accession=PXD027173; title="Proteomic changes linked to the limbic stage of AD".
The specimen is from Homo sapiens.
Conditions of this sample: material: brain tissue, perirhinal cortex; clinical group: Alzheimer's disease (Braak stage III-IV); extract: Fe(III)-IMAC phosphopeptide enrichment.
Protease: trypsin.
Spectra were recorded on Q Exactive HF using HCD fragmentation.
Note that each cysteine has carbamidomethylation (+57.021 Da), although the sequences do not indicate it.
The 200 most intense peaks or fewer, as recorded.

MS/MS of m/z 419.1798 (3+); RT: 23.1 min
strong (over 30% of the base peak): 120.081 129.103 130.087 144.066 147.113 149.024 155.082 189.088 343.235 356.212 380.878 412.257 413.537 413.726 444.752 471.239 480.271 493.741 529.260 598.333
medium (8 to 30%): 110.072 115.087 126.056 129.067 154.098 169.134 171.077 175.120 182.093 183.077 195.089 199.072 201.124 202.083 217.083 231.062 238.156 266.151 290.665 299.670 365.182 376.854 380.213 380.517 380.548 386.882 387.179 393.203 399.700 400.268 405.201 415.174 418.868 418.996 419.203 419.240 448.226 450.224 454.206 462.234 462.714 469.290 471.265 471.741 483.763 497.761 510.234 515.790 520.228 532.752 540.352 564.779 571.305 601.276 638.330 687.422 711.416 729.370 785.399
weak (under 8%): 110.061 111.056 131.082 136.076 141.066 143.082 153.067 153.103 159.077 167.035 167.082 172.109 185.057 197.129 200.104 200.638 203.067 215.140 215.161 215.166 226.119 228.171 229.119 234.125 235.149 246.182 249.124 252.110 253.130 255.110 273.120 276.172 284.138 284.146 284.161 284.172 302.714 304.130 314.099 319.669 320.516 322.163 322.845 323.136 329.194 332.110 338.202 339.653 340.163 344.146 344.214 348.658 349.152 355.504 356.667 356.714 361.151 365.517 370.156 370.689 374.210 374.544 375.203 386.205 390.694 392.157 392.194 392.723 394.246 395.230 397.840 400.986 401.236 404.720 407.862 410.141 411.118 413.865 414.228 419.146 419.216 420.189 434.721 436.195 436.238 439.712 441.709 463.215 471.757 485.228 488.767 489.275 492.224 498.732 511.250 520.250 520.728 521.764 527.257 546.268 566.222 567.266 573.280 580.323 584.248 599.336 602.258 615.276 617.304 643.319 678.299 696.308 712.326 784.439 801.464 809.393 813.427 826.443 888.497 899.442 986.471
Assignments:
y(1) +R	175.12
y(3) +PK	400.27
y(3)^2	200.64
y(4) +S[+79.9663]	567.27
y(4)^2	284.14
y(5) +E	696.31
y(5)^2	348.66
y(6) +I	809.39
y(6)^2	405.20
y(7)^2 +D	462.71
y(8)^2 +D	520.23
b(2) +DT	217.08
b(3) +D	332.11
y(4)-98	469.29
y(4)-98^2	235.15
y(5)-98	598.33
y(5)-18	678.30
y(5)-98^2	299.67
y(5)-18^2	339.65
y(6)-98	711.42
y(6)-98^2	356.21
y(7)-98	826.44
y(7)-98^2	413.73
y(7)-17^2	454.21
y(8)-98^2	471.24
y(9)-98^2	521.76
b(2)-18	199.07
b(3)-18	314.10
b(9)-98^2	492.22
a(2)	189.09
int DDI	344.15
y(6)-98^2 13C	356.71
y(7)-98^2 13C	414.23
y(7)^2 13C	463.22
y(8)-98^2 13C	471.74
y(8)^2 13C	520.73
y(5)-98 13C	599.34
Likeliest peptide: DTDDIES[+79.9663]PKR
Confidence in the match: confident
Modifications: phosphorylation on S7 | Mass error: +3.7 ppm | Matched intensity: 21% | Bond coverage: 7 of 9 | Source protein: LIM and calponin homology domains-containing protein 1 (LIMCH1, Q9UPQ0) | Location: 163-172 | Observed mass: 1254.518 Da